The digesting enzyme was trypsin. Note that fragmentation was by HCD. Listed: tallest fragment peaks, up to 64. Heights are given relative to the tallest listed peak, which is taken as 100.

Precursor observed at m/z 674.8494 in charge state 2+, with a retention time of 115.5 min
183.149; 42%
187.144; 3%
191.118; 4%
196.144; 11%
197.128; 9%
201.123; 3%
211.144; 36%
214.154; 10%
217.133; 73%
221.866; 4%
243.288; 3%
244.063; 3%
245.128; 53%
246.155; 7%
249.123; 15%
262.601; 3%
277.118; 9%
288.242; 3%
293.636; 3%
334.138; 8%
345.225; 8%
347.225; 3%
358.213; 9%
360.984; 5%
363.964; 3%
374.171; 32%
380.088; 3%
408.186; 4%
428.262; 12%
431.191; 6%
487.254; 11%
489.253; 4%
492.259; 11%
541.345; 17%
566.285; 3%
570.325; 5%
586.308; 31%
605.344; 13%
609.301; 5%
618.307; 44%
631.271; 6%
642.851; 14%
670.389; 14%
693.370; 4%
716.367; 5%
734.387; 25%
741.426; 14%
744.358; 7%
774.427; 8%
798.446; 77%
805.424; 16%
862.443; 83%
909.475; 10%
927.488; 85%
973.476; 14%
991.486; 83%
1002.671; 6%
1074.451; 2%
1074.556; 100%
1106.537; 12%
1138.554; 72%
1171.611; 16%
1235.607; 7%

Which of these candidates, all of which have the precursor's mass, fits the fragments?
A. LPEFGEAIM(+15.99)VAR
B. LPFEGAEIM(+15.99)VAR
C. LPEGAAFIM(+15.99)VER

B (LPFEGAEIM(+15.99)VAR). How many b and y ions match? 12 for A, 15 for B and 4 for C.

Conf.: 0.99
Fragment assignments:
mz,ion
183.149,a2
211.144,b2
217.133,internal PF-CO
245.128,internal PF
246.155,y2
249.123,internal FE-CO
277.118,internal FE
334.138,internal FEG
345.225,y3
358.213,b3
374.171,internal PFE
428.262,y4-CH4SO
431.191,internal PFEG
487.254,b4
492.259,y4
541.345,y5-CH4SO
586.308,y11-CH4SO++
605.344,y5
609.301,y11-H2O++
618.307,y11++
631.271,internal PFEGAE
642.851,prec-CH4SO++
670.389,y6-CH4SO
734.387,y6
741.426,y7-CH4SO
744.358,b7
798.446,y8-CH4SO
805.424,y7
862.443,y8
927.488,y9-CH4SO
973.476,y9-H2O
991.486,y9
1074.556,y10-CH4SO
1138.554,y10
1171.611,y11-CH4SO
1235.607,y11